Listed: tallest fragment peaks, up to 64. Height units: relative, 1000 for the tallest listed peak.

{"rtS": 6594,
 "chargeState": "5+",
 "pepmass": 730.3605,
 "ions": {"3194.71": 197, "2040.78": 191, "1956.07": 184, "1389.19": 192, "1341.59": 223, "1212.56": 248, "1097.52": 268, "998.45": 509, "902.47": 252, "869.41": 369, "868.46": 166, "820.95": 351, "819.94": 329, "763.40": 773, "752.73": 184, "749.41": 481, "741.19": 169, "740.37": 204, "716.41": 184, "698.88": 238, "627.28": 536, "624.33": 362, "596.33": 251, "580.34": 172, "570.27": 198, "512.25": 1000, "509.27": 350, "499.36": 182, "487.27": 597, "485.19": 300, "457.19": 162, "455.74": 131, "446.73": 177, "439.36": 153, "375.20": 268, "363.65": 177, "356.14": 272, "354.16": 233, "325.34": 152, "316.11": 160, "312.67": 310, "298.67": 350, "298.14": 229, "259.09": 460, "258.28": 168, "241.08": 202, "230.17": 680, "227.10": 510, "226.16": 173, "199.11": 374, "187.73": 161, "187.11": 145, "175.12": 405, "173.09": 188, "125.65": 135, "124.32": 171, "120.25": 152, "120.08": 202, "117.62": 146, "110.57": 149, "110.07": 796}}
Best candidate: (tmt)-EAGHGTQK(tmt)EEIPEEELAEDVEEIDHAER, very strong, 99%
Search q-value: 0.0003
Protein match: Plasma membrane calcium-transporting ATPase 1 (ATP2B1, P20020)
Neutral mass: 3646.766 Da
Peak annotations:
imm(H)	110.07
y1	175.12
internal PE-CO	199.11
internal PE	227.10
cleaved tag	230.17
internal EE-H2O	241.08
internal EE	259.09
b4^2+	312.67
internal AED	316.11
internal PEE	356.14
y3	375.20
b7-H2O^2+	446.73
internal PEEE	485.19
b3	487.27
b10^3+	509.27
y4	512.25
a4	596.33
b4	624.33
y5	627.28
b9^2+	698.88
internal TQK(tmt)E	716.41
y6	740.37
b10^2+	763.40
b11^2+	819.94
b12^2+	868.46
y7	869.41
y8	998.45
y9	1097.52
y10	1212.56
y11	1341.59

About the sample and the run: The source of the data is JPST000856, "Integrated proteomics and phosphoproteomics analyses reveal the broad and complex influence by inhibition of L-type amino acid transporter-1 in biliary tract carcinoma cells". The sample was taken from Homo sapiens. Sample details: strain: KKU-100; material: biliary tract cancer cells; extract: whole proteome. The digestion used trypsin. MS instrument: Q Exactive.